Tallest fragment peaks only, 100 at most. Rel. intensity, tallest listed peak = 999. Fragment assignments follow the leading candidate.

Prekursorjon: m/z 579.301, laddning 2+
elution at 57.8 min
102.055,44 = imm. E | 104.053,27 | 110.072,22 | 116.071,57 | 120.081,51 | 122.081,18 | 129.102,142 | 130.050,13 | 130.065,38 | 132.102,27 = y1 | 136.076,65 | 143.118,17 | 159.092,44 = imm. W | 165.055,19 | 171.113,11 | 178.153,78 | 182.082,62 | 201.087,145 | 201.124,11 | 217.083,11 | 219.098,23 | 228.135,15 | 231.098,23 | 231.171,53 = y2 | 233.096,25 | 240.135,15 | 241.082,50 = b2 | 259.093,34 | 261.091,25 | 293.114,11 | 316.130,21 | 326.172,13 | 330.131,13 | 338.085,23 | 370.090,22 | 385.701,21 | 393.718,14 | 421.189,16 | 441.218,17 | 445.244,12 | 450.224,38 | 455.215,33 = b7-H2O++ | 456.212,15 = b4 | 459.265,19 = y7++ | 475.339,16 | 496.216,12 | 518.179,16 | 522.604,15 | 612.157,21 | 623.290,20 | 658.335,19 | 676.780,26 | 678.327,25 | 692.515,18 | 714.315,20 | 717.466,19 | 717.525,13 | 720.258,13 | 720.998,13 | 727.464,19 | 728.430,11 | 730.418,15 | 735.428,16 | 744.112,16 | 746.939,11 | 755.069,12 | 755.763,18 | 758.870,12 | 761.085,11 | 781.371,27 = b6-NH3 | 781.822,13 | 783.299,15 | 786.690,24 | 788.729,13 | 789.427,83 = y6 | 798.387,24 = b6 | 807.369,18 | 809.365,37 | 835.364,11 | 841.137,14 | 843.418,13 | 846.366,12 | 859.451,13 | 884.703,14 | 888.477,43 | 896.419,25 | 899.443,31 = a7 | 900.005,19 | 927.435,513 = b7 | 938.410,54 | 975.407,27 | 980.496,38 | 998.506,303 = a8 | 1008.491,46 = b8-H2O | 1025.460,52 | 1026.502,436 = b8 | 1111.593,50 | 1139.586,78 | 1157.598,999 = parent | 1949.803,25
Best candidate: (-17.03)-QEKSRWEVL [0.99]
Elemental formula: C52H80N14O16
Calculated mass: 1156.5877 Da
Bond coverage: 6 of 8
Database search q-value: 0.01
Protein match: RAB6-interacting golgin (GORAB, Q5T7V8)
Position in protein: 141-149
Order not shown by the fragments: Q1-E2, R5-W6

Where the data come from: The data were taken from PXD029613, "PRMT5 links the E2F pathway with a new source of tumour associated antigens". The biological material was derived from Homo sapiens. No protease was added before measurement. The mass spectrometer was Orbitrap Fusion Lumos.